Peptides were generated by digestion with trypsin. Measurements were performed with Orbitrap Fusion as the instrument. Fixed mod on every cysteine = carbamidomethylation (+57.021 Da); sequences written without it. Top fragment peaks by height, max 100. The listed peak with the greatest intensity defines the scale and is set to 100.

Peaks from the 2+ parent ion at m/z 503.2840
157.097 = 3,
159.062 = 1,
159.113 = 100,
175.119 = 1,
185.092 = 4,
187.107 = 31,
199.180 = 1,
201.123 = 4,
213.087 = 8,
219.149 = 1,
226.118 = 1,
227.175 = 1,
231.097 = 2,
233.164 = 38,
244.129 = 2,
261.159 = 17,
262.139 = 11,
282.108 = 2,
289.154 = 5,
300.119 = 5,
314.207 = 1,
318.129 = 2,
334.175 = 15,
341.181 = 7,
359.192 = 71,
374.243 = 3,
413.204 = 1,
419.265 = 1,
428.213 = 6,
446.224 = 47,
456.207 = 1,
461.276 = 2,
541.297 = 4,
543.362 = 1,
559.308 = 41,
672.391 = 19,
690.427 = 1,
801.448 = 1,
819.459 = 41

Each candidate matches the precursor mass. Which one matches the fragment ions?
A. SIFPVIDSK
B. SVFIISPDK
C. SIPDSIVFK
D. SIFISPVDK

It's B: SVFIISPDK.

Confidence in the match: confident
Labelled peaks: a2 159.113; y3 359.192; y4 446.224; y7 819.459; y5 559.308; internal FI-CO 233.164; b2 187.107; y6 672.391; internal FI 261.159; b3 334.175; y2 262.139; internal PD 213.087; y3-H2O 341.181; y4-H2O 428.213; internal SPD 300.119; y5-H2O 541.297; internal SP 185.092; internal IS 201.123; internal FII 374.243; internal SP-CO 157.097; internal FIIS 461.276; y2-H2O 244.129; internal SPD-H2O 282.108; internal II-CO 199.180; internal II 227.175; internal IIS 314.207; internal ISPD 413.204; y7-H2O 801.448